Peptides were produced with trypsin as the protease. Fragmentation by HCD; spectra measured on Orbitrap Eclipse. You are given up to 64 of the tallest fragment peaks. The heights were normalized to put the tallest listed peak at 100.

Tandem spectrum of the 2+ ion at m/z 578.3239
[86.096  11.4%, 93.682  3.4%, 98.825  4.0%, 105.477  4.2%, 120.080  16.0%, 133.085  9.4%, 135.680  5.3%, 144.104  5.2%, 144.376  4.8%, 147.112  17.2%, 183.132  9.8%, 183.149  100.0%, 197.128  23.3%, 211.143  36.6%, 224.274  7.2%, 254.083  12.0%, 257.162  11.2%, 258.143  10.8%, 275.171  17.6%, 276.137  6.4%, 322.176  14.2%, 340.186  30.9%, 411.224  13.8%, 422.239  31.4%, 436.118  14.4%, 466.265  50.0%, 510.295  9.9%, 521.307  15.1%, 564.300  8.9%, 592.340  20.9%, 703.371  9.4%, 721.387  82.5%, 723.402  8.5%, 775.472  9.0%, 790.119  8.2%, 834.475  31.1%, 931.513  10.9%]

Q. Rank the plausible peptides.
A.
1. (-17.03)-QIPIEAVFQK 0.99

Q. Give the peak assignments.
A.
183.149 internal IP-CO
721.387 y6
466.265 y8++
211.143 internal IP
422.239 y3
834.475 y7
340.186 internal PIE
197.128 a2
592.340 y5
275.171 y2
147.112 y1
120.080 imm. F
521.307 y4
322.176 b3
411.224 internal PIEA
86.096 imm. L/I
257.162 y2-H2O
258.143 y2-NH3
703.371 y6-H2O
564.300 b5

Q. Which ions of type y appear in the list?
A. y1, y2, y3, y4, y5, y6, y7 and y8.